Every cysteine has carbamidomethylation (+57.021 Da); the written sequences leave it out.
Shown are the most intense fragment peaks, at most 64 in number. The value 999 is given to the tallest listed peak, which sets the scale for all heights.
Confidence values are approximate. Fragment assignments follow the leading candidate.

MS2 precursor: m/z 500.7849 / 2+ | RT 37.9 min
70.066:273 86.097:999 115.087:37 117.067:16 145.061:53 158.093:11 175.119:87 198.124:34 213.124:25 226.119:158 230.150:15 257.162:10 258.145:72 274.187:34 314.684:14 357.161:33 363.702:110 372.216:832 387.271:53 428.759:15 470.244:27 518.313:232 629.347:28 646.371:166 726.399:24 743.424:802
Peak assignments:
ion	m/z
imm. P	70.07
imm. L/I	86.10
a2	117.07
b2	145.06
y1-NH3	158.09
y1	175.12
int. PQ-CO	198.12
int. PQ	226.12
a3	230.15
y2-NH3	257.16
b3	258.15
y2	274.19
int. PQM	357.16
y6-NH3^2	363.70
y6^2	372.22
y3	387.27
y7^2	428.76
int. LPQM	470.24
y4	518.31
y5-NH3	629.35
y5	646.37
y6-NH3	726.40
y6	743.42
Candidate peptides: {"SGLPQMIVR": "99%"}
PTMs: none
Molecular formula: C43H77N13O12S
Mass error: +1.7 ppm
Matched intensity: 98%
Bonds covered: 7 of 8
Protein: Outer membrane protein assembly factor BamC (bamC, A0A6L9JHH5)
Location: 238-246
Measured neutral mass: 999.555 Da
Residues the ladder does not order: S1-G2

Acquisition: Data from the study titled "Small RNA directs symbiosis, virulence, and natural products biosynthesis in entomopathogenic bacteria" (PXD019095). Taxonomy: Photorhabdus laumondii. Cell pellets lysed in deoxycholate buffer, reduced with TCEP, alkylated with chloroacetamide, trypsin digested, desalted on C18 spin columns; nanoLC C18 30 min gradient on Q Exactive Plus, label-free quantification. Cleavage enzyme: trypsin.